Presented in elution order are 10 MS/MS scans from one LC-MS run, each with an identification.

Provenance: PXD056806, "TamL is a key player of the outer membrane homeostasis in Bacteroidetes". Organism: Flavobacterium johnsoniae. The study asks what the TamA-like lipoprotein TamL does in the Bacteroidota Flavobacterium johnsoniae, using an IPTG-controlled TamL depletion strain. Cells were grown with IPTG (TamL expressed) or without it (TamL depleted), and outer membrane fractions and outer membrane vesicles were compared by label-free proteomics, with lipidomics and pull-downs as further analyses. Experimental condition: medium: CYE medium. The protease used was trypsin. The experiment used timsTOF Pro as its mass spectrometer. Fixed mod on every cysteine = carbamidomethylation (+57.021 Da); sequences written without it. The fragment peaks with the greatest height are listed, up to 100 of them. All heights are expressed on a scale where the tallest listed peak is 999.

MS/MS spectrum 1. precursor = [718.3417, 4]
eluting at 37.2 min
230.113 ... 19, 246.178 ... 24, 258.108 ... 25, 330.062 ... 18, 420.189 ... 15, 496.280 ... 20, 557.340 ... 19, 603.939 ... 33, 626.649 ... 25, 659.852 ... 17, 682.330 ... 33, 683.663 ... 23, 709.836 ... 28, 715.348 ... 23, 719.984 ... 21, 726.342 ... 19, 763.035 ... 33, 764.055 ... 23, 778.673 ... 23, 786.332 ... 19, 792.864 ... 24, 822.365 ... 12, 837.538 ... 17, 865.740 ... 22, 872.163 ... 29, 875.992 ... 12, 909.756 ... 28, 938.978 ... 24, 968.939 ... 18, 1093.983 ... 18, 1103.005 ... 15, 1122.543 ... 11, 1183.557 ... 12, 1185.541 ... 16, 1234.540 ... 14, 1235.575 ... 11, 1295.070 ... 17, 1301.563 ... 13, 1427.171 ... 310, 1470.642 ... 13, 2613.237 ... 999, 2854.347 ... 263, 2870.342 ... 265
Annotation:
* 246.178 = y2
* 496.280 = y4
* 938.978 = y15²⁺
* 683.663 = y17³⁺
* 763.035 = y19³⁺
* 2613.237 = y22
* 258.108 = b2
* 822.365 = b7
* 1185.541 = y20-H2O²⁺
* 230.113 = a2
* 2870.342 = precursor
Likeliest peptide: EQPQTTHGDRYDENRPYSISSYVK (0.90)
Precursor error: +3.8 ppm; Matched intensity: 56%; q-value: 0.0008; Protein: Peptidase family M1 (SAMN05444388_101750, A0A1M5H924); Measured neutral mass: 2869.338 Da

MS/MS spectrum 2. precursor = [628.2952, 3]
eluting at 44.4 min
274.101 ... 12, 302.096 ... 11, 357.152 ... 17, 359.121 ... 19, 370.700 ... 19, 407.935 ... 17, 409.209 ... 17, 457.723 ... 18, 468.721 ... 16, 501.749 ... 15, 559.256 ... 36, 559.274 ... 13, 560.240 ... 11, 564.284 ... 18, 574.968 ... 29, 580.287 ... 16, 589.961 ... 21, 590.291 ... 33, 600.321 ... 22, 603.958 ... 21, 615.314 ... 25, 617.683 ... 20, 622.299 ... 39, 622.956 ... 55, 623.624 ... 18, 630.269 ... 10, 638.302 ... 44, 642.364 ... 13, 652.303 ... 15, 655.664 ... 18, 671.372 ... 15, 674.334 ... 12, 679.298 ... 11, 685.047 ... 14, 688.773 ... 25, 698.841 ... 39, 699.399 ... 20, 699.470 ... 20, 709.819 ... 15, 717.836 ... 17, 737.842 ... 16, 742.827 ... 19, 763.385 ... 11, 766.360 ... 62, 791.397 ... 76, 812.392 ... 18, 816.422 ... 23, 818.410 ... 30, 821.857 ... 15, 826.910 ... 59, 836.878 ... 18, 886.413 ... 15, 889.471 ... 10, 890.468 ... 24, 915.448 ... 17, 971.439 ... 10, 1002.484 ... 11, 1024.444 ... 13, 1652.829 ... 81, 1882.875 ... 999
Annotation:
* 580.287 = y4
* 766.360 = y5
* 698.841 = y10²⁺
* 791.397 = y12²⁺
* 1652.829 = y13
* 826.910 = y13²⁺
* 302.096 = b3
* 359.121 = b4
* 615.314 = b6
* 559.256 = b10²⁺
* 652.303 = b11²⁺
* 1024.444 = y7-H2O
* 818.410 = y13-NH3²⁺
* 274.101 = a3
* 622.299 = precursor-H2O³⁺
* 1882.875 = precursor
Likeliest peptide: DDAGKKPEEFWNQYR (0.99)
Precursor error: -0.4 ppm; Matched intensity: 65%; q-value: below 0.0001; Protein: CarboxypepD_reg-like domain-containing protein (SAMN05444388_11198, A0A1M5TEN5); Measured neutral mass: 1881.864 Da

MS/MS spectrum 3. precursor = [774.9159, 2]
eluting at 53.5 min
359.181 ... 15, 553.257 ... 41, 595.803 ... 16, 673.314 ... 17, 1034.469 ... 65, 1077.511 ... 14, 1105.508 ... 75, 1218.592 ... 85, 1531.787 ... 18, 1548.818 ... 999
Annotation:
* 359.181 = b3
* 1034.469 = b9
* 1105.508 = b10
* 553.257 = b10²⁺
* 1218.592 = b11
* 1077.511 = a10
* 1548.818 = precursor
Likeliest peptide: AMRPSETFNAIIAK (0.90)
Precursor error: +2.7 ppm; Matched intensity: 96%; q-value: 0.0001; Protein: Isocitrate dehydrogenase [NADP] (SAMN05444388_10679, A0A1M5PWD0); Measured neutral mass: 1547.817 Da

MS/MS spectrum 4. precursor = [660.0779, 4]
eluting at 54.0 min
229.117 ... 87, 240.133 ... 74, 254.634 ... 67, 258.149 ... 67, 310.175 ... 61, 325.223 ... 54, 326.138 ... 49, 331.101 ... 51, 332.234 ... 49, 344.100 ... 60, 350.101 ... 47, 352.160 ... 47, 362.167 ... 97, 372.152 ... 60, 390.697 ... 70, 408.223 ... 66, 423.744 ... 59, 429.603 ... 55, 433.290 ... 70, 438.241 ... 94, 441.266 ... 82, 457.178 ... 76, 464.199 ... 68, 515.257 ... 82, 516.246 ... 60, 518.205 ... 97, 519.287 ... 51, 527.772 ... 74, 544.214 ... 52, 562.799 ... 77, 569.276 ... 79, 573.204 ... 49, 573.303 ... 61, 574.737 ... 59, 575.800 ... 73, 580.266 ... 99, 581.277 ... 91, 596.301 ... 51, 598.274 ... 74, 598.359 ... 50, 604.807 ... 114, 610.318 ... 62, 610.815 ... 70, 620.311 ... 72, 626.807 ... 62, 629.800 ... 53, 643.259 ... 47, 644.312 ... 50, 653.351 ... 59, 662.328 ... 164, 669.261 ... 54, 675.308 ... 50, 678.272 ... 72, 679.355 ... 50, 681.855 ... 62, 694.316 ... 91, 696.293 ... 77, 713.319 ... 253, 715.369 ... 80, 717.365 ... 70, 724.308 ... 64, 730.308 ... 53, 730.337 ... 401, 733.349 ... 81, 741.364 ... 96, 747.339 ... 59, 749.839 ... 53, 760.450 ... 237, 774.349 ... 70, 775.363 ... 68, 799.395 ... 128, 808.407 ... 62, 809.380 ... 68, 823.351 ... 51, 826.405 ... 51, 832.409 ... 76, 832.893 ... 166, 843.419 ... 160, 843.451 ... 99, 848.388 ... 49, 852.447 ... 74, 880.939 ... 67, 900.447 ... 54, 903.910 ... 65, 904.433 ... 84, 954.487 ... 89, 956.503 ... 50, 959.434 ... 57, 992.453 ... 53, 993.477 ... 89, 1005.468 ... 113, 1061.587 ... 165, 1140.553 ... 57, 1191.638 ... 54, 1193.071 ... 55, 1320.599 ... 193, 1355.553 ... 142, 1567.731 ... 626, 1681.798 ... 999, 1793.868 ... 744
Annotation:
* 992.453 = y8
* 610.318 = y10²⁺
* 1567.731 = y13
* 1681.798 = y14
* 954.487 = y16²⁺
* 730.337 = b6
* 843.419 = b7
* 956.503 = b8
* 258.149 = y2-H2O
* 747.339 = y6-H2O
* 775.363 = y13-H2O²⁺
* 832.409 = y14-H2O²⁺
* 832.893 = y14-NH3²⁺
* 240.133 = b2-NH3
* 598.274 = b5-NH3
* 713.319 = b6-NH3
* 826.405 = b7-NH3
* 1140.553 = b10-NH3
* 610.815 = y10²⁺ isotope
Likeliest peptide: QKETQDLLNSCTVKLNSCLEEK (0.90)
Precursor error: +1.5 ppm; Matched intensity: 34%; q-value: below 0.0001; Measured neutral mass: 2636.282 Da

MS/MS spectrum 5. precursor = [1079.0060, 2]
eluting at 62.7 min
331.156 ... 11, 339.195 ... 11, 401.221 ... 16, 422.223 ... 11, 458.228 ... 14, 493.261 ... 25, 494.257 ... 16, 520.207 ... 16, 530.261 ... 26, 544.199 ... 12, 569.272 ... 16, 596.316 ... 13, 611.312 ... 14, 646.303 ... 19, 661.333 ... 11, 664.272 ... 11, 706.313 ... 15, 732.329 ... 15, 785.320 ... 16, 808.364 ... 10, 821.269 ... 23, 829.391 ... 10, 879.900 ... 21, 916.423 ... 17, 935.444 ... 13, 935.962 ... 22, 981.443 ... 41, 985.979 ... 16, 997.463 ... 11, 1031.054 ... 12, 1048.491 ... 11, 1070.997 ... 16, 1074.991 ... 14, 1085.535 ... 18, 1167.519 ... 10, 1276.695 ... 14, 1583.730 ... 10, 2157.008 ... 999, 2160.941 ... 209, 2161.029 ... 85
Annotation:
* 422.223 = y4
* 493.261 = y5
* 981.443 = y10
* 935.444 = y18²⁺
* 985.979 = y19²⁺
* 401.221 = b3
* 530.261 = b4
* 829.391 = b7
* 916.423 = b8
* 2157.008 = precursor
Likeliest peptide: WTIENQGSFLNSDATASTSK (0.90)
Precursor error: -2.2 ppm; Matched intensity: 63%; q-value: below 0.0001; Protein: Uncharacterized protein (BKM63_04050, A0A1J7CPE8); Measured neutral mass: 2155.997 Da

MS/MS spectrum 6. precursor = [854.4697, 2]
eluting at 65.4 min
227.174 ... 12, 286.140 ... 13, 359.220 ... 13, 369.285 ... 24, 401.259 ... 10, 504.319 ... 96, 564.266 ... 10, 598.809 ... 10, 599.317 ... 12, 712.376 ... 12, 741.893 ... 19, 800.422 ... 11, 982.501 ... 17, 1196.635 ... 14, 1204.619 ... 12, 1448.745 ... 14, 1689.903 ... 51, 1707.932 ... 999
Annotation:
* 504.319 = y4
* 1196.635 = y10
* 227.174 = b2
* 1204.619 = b11
* 1448.745 = b13
* 1707.932 = precursor
Likeliest peptide: IIGIDSKDQYAPFIK (0.90)
Precursor error: +0.3 ppm; Matched intensity: 85%; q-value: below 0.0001; Protein: Cytochrome c-type biogenesis protein CcsB (SAMN05444388_11031, A0A1M5SLW5); Measured neutral mass: 1706.925 Da

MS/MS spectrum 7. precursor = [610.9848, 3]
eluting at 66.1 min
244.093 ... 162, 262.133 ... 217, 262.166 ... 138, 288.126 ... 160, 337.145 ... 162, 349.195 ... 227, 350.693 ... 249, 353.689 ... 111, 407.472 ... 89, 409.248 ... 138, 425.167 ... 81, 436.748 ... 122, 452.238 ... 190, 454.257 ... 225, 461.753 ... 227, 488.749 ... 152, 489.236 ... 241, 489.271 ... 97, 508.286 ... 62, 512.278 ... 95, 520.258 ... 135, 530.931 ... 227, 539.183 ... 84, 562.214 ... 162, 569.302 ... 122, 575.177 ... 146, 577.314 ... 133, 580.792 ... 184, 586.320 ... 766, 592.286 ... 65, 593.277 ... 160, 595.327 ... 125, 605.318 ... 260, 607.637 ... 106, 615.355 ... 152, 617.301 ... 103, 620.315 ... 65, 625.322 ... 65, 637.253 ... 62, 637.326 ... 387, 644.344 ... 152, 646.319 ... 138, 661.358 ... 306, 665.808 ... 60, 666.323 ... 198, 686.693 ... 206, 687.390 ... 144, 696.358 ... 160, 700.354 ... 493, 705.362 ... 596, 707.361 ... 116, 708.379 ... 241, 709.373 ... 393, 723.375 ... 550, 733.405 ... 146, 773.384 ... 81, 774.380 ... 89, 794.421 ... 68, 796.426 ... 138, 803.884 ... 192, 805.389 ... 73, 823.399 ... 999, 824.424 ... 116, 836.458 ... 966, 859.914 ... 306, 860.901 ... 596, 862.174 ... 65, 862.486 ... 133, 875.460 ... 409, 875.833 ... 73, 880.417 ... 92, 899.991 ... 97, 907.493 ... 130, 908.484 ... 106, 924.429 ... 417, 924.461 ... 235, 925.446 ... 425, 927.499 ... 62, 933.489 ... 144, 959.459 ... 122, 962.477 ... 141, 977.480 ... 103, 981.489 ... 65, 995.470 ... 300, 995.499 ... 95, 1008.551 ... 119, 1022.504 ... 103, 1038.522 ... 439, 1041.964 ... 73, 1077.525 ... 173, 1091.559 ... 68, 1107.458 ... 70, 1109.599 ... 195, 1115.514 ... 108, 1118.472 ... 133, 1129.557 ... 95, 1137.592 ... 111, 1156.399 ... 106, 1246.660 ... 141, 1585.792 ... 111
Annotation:
* 637.326 = y5
* 708.379 = y6
* 823.399 = y7
* 924.429 = y8
* 995.470 = y9
* 508.286 = b5
* 595.327 = b6
* 723.375 = b7
* 836.458 = b8
* 907.493 = b9
* 454.257 = b9²⁺
* 1008.551 = b10
* 1585.792 = b15
* 620.315 = y5-NH3
* 805.389 = y7-H2O
* 977.480 = y9-H2O
* 489.236 = y9-H2O²⁺
* 577.314 = b6-H2O
* 705.362 = b7-H2O
* 605.318 = precursor-NH3³⁺
Likeliest peptide: GVHTLSQLATDAYEVAR (0.99)
Precursor error: +2.9 ppm; Matched intensity: 31%; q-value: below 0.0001; Protein: Cysteine desulfurase (SAMN05444388_101764, A0A1M5H9R7); Measured neutral mass: 1829.933 Da

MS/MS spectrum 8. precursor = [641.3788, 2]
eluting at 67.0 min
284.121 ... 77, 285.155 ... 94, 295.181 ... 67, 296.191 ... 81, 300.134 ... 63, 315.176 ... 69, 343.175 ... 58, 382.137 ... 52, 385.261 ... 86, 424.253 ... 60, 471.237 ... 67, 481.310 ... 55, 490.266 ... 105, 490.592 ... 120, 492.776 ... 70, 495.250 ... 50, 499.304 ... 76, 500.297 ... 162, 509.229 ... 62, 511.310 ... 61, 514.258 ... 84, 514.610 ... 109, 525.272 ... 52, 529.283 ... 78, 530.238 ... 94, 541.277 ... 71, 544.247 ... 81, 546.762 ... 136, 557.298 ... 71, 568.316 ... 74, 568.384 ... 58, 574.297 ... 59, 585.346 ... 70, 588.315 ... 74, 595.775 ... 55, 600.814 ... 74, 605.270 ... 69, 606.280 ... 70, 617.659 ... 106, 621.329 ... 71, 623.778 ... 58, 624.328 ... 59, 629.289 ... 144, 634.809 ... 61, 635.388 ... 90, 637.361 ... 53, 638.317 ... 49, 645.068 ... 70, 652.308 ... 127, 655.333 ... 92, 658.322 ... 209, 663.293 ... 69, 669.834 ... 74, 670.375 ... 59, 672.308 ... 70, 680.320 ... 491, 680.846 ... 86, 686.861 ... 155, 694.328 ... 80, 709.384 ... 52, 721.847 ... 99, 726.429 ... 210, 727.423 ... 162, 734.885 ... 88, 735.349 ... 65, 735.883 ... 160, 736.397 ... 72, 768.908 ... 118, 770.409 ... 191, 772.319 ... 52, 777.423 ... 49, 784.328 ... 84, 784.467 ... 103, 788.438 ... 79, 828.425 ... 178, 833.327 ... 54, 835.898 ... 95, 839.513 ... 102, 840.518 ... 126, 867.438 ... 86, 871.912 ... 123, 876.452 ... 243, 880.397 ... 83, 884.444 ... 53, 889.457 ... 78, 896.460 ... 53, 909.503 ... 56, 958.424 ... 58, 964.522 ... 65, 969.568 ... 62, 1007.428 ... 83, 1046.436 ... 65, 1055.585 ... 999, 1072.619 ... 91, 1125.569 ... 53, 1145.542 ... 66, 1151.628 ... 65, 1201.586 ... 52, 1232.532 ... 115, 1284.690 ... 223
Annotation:
* 385.261 = y3
* 499.304 = y4
* 726.429 = y6
* 839.513 = y7
* 1055.585 = y9
* 670.375 = b6
* 1151.628 = y10-NH3
* 296.191 = b3-H2O
Likeliest peptide: LISELNINPIR (0.99)
Precursor error: -1.7 ppm; Matched intensity: 17%; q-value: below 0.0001; Protein: Alanine racemase (SAMN05444388_101628, A0A1M5GZ36); Measured neutral mass: 1280.743 Da

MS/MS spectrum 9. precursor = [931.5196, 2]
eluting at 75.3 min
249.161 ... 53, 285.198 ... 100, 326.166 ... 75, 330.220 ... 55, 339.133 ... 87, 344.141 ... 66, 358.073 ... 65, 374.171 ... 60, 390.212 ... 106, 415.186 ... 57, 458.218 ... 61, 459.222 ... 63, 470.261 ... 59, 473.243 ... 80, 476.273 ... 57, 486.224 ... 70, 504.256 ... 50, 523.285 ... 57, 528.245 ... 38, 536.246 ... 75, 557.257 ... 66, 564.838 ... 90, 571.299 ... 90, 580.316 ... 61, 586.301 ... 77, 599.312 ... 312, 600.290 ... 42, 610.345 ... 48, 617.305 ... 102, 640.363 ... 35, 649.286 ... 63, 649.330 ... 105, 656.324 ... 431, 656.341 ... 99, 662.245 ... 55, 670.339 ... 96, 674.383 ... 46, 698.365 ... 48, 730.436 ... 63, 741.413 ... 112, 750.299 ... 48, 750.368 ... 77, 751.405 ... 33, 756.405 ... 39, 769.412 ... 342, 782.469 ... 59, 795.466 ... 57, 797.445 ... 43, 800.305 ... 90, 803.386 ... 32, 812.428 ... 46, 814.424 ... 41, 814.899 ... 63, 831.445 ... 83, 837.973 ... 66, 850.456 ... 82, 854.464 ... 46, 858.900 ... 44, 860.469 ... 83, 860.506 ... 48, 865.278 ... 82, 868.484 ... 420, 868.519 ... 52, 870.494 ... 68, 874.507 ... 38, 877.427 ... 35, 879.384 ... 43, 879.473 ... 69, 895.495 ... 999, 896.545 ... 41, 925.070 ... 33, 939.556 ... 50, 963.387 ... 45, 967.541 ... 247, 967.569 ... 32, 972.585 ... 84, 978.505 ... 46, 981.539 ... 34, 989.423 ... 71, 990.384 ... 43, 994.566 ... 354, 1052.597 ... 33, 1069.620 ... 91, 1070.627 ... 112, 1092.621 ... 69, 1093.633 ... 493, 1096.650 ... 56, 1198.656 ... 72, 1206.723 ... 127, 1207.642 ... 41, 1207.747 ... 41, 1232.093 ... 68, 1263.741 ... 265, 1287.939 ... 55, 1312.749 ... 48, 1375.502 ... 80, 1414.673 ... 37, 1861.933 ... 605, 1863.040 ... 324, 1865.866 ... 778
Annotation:
* 895.495 = y8
* 994.566 = y9
* 1093.633 = y10
* 1206.723 = y11
* 1263.741 = y12
* 415.186 = b4
* 486.224 = b5
* 599.312 = b6
* 656.324 = b7
* 769.412 = b8
* 868.484 = b9
* 967.541 = b10
* 837.973 = y16-NH3²⁺
* 751.405 = b8-H2O
* 850.456 = b9-H2O
* 741.413 = a8
* 939.556 = a10
Likeliest peptide: AVEDALGIVVPPNAEIVR (0.90)
Precursor error: -3.4 ppm; Matched intensity: 40%; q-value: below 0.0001; Protein: Nickel-dependent hydrogenase, large subunit (Fjoh_3907, A5FD05); Measured neutral mass: 1861.025 Da

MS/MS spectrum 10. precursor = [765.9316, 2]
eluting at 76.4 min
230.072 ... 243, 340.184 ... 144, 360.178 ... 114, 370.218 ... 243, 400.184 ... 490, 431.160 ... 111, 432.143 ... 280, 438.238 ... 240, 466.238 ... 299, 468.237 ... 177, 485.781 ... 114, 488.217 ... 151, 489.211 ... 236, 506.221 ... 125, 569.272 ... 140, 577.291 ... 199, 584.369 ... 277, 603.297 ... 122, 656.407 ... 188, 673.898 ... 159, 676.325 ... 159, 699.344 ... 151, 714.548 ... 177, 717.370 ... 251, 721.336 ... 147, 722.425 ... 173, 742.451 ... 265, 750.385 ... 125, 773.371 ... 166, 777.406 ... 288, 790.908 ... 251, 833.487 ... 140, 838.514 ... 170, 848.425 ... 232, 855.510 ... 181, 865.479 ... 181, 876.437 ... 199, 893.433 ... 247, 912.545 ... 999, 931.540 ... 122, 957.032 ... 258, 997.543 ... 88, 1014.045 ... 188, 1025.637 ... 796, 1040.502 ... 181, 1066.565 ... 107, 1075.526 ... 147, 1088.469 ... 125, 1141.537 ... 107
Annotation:
* 584.369 = y5
* 742.451 = y7
* 855.510 = y8
* 912.545 = y9
* 1025.637 = y10
* 230.072 = b2
* 506.221 = b4
* 676.325 = b6
* 876.437 = b8
* 488.217 = b4-H2O
* 1141.537 = b11-NH3
Likeliest peptide: DNLYIGLSAPNLLK (0.90)
Precursor error: +2.2 ppm; Matched intensity: 33%; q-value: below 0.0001; Protein: Type IX secretion system membrane protein PorP/SprF (Fjoh_2274, A5FHL6); Measured neutral mass: 1529.849 Da